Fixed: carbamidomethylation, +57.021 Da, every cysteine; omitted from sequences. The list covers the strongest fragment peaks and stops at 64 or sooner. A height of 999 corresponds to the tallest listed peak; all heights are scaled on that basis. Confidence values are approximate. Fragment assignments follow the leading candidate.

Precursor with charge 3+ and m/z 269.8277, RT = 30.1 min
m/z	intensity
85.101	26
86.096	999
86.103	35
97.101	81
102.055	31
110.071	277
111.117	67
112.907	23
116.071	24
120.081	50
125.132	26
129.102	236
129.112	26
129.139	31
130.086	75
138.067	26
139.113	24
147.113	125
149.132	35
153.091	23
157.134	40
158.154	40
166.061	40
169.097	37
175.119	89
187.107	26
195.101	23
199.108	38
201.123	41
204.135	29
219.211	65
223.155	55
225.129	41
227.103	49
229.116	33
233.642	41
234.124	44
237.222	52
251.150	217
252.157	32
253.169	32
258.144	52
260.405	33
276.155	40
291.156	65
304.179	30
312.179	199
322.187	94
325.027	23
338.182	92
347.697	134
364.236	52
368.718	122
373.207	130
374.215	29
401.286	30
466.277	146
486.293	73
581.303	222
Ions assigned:
86.096 → Imm-L/I
102.055 → Imm-E
110.071 → Imm-H
129.102 → y1-H2O
130.086 → y1-NH3
147.113 → y1
157.134 → a2
187.107 → y3²⁺
199.108 → int(PE-CO)
223.155 → int(LH-CO)
227.103 → int(PE)
251.150 → int(LH)
258.144 → y2-H2O
276.155 → y2
304.179 → b3-H2O
312.179 → y5²⁺
322.187 → b3
364.236 → int(LHI)
368.718 → y6²⁺
373.207 → y3
486.293 → y4
Possible sequences:
- ALHIPEK: 99%
Modifications: none
Molecular formula: C37H62N10O10
Bond coverage: 6 of 6
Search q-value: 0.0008

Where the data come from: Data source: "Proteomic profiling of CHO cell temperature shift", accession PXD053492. This sample is of Cricetulus griseus origin. The sample: strain: CHO-K1 (monoclonal antibody producing); material: cells; medium: SFM-II; treatment: temperature shift to 31 °C. Enzymatic digestion was performed using trypsin. Tandem mass spectra were obtained on Orbitrap Eclipse by means of HCD fragmentation.